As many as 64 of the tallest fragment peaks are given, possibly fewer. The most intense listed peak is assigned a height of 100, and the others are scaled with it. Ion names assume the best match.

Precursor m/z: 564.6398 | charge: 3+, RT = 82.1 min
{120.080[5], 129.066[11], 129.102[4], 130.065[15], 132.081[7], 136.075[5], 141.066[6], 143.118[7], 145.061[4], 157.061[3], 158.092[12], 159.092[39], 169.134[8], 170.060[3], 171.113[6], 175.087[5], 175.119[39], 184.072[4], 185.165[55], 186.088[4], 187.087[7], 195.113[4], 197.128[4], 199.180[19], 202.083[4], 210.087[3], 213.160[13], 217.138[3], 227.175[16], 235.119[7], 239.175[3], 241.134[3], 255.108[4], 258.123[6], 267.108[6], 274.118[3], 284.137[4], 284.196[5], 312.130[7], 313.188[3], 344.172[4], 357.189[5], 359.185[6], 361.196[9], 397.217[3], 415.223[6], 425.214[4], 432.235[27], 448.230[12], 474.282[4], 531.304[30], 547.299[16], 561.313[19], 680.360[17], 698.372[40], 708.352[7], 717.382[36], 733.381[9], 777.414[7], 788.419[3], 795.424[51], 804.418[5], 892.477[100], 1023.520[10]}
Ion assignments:
* 175.119 = y1 +R
* 474.282 = y3 +WL
* 561.313 = y4 +S
* 698.372 = y5 +H
* 795.424 = y6 +P
* 892.477 = y7 +P
* 1023.520 = y8 +M
* 129.066 = b2 +AG
* 186.088 = b3 +G
* 680.360 = y5-H2O
* 777.414 = y6-H2O
* 255.108 = b4-H2O
* 312.130 = b5-H2O
* 425.214 = b6-H2O
* 158.092 = a3
* 143.118 = internal GI-CO
* 145.061 = internal GS
* 171.113 = internal GI
* 184.072 = internal GGS-H2O
* 195.113 = internal PP
* 199.180 = internal IL-CO
* 202.083 = internal GGS
* 227.175 = internal IL
* 235.119 = internal PH
* 274.118 = internal SW
* 284.196 = internal GIL
* 159.092 = imm. W
Proposed peptide: AGGSGILLMPPHSWLR
Estimated probability: 95%
Modifications: none
Elemental formula: C77H122N22O19S
Explained intensity: 56%
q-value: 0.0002
Measured neutral mass: 1690.898 Da

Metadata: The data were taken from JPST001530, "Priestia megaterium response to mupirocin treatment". Origin (species): Priestia megaterium NBRC 15308 = ATCC 14581. Sample details: strain: NBRC 15308 (ATCC 14581). Enzyme: trypsin. Instrument | Q Exactive.